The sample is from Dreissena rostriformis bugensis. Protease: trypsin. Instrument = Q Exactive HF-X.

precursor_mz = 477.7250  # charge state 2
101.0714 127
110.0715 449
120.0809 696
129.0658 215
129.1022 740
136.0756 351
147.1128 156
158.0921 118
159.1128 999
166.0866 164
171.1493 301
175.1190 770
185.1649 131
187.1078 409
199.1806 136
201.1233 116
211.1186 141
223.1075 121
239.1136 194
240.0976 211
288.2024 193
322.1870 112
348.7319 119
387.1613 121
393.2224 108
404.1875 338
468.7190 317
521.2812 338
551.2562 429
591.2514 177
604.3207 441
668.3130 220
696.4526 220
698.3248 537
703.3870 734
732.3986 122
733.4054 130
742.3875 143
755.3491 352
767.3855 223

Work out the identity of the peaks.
{"y1": 175.1190, "y5": 698.3248, "b3": 404.1875, "b4": 551.2562, "y1-NH3": 158.0921, "b2-H2O": 239.1136, "b2-NH3": 240.0976, "b3-NH3": 387.1613, "a1": 101.0714, "p-H2O^2": 468.7190, "imm F": 120.0809}

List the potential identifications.
1. QQFFNDR (prob. 95%)